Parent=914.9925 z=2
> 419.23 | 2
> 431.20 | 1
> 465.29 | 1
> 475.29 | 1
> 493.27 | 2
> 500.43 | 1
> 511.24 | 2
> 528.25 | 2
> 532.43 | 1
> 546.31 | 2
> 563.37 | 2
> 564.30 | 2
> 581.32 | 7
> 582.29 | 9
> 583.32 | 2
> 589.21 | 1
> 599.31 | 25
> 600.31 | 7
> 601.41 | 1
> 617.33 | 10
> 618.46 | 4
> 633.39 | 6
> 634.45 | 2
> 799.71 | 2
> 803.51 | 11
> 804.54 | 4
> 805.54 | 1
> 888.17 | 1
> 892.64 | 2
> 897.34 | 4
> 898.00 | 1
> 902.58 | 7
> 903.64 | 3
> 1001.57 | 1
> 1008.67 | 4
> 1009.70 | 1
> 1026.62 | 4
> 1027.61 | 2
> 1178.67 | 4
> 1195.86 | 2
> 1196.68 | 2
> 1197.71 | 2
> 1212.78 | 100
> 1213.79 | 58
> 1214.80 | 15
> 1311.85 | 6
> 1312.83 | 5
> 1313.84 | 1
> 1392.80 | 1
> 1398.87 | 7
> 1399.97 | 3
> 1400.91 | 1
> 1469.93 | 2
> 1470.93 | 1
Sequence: GSSQASVPNVVGLTLSNAK
Estimated confidence: 0.99
Mods: none | Theoretical neutral mass: 1827.9690 Da | Intensity explained: 77%
Fragment assignments:
  419.23 y(4)
  599.31 b(7)-H2O
  617.33 b(7)
  618.46 b(7) M+1
  633.39 y(6)
  634.45 y(6) M+1
  803.51 y(8)
  804.54 y(8) M+1
  902.58 y(9)
  903.64 y(9) M+1
  1008.67 b(11)-H2O
  1009.70 b(11)-H2O M+1
  1026.62 b(11)
  1027.61 b(11) M+1
  1178.67 b(13)-H2O
  1196.68 b(13)
  1197.71 b(13) M+1
  1212.78 y(12)
  1213.79 y(12) M+1
  1311.85 y(13)
  1312.83 y(13) M+1
  1398.87 y(14)
  1399.97 y(14) M+1

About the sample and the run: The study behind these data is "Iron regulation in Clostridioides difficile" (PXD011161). Taxonomy: Clostridioides difficile 050-P50-2011. Cells lysed by sonication in urea/thiourea/CHAPS buffer, acetone precipitation, SDS-PAGE with lanes cut into 10 slices, in-gel trypsin digestion; nanoLC (self-packed C18, 80 min acetic acid/acetonitrile gradient) on an Orbitrap Elite. Sample details: material: cells (cytoplasmic proteome); genotype: wild type; treatment: high iron; dose: 15 µM iron; time: exponential growth phase; medium: Clostridium difficile minimal medium (CDMM). Enzyme: trypsin. MS2 spectra: CID, acquired on LTQ Orbitrap Elite. The fragment scans are low resolution (about ±0.5 m/z).